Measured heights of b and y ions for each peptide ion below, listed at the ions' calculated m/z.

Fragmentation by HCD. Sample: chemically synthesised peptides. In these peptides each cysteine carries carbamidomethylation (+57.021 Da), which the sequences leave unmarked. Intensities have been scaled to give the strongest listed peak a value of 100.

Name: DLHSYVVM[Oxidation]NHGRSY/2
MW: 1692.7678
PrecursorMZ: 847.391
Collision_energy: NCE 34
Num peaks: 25
229.118 1 b2
269.113 2 y2
366.177 100 b3
425.214 14 y3
453.209 40 b4
481.226 1 b8++
482.236 20 y4
490.224 1 y8++
616.273 15 b5
619.295 16 y5
621.290 1 y10++
664.806 4 y11++
713.338 1 b12++
715.341 18 b6
733.336 32 y12++
733.338 32 y6
789.878 2 y13++
814.409 4 b7
880.373 10 y7
961.445 2 b8
979.441 14 y8
1078.510 13 y9
1241.573 11 y10
1328.605 18 y11
1465.664 1 y12

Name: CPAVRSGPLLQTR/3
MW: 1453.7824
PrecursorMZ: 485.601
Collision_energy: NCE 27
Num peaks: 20
175.119 7 y1
258.091 4 b2
259.158 4 y4++
276.167 4 y2
329.128 7 b3
364.227 6 y6++
364.679 3 b7++
404.225 19 y3
413.205 1 b8++
469.747 6 b9++
514.304 13 y9++
517.309 20 y4
563.838 28 y10++
599.357 100 y11++
630.393 8 y5
647.883 84 y12++
727.446 3 y6
728.351 3 b7
871.500 2 y8
938.488 2 b9

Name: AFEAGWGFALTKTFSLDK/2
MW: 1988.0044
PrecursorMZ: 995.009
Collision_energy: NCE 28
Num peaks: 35
147.113 15 y1
219.113 26 b2
262.140 23 y2
348.155 36 b3
375.224 13 y3
419.193 7 b4
462.256 21 y4
476.214 22 b5
609.324 13 y5
662.293 26 b6
664.366 9 y12++
710.372 29 y6
719.315 17 b7
757.406 35 y13++
785.917 40 y14++
821.435 69 y15++
838.467 19 y7
864.443 4 b16++
866.383 15 b8
885.957 50 y16++
921.957 15 b17++
937.420 15 b9
939.515 42 y8
959.491 11 y17++
1050.504 4 b10
1052.599 35 y9
1123.636 43 y10
1270.704 25 y11
1327.726 100 y12
1380.695 9 b13
1513.805 13 y13
1570.826 20 y14
1614.795 4 b15
1641.864 5 y15
1842.906 3 b17

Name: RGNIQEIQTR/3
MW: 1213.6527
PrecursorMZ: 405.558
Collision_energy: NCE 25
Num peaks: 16
175.119 8 y1
259.158 8 y4++
276.167 18 y2
285.161 10 b5++
328.173 74 b3
349.683 9 b6++
387.709 2 y6++
404.225 74 y3
441.257 64 b4
501.272 2 y8++
517.309 56 y4
569.315 28 b5
646.352 100 y5
698.358 42 b6
774.410 10 y6
811.442 2 b7

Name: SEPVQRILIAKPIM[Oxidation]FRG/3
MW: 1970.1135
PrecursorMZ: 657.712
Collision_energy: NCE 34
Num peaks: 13
217.082 38 b2
368.694 32 y6++
432.742 9 y7++
526.244 11 y4
639.328 11 y5
736.381 100 y6
878.027 71 y15++
923.531 17 b8
935.513 14 y8
1036.615 15 b9
1048.597 9 y9
1107.652 10 b10
1235.747 10 b11